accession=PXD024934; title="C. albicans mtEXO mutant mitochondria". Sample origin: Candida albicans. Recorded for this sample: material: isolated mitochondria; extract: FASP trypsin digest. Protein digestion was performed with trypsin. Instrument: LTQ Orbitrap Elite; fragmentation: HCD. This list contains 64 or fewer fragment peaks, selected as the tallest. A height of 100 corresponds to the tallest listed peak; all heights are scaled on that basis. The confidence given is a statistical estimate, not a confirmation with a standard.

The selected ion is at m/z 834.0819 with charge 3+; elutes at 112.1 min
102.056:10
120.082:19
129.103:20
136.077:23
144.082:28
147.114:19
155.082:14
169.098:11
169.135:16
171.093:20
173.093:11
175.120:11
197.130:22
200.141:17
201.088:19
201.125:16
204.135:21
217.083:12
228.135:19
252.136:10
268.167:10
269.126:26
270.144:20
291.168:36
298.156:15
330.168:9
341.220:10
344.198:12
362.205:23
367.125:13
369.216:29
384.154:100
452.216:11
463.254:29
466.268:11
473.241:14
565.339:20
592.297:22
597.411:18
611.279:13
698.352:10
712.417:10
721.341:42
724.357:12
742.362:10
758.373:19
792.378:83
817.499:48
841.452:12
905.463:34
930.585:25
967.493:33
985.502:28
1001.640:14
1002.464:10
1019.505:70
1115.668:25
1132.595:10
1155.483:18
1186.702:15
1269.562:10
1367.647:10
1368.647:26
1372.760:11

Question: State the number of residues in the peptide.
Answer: A total of 25 residues.

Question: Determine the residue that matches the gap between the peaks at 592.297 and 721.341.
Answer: It works out to 129.044, which fits glutamate (E) (residue mass 129.043).

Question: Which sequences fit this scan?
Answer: VPATPVFEGSPGNDINLAEETASGK (99%)

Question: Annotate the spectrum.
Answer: 147.114 = y(1); 204.135 = y(2); 291.168 = y(3); 362.205 = y(4); 463.254 = y(5); 592.297 = y(6); 721.341 = y(7); 792.378 = y(8); 905.463 = y(9); 1019.505 = y(10); 1132.595 = y(11); 758.373 = y(15)^2; 197.130 = b(2); 268.167 = b(3); 369.216 = b(4); 466.268 = b(5); 565.339 = b(6); 841.452 = b(8); 985.502 = b(10); 1368.647 = b(14); 129.103 = y(1)-H2O; 344.198 = y(4)-H2O; 173.093 = y(4)-NH3^2; 967.493 = b(10)-H2O; 169.135 = a(2); 341.220 = a(4); 155.082 = internal-PG; 169.098 = internal-PA; 200.141 = internal-IN-CO; 201.088 = internal-AE; 228.135 = internal-IN; 252.136 = internal-PAT-H2O; 269.126 = internal-PGN; 270.144 = internal-PAT; 384.154 = internal-PGND; 473.241 = internal-PVFE; 611.279 = internal-PGNDIN; 102.056 = imm. E; 120.082 = imm. F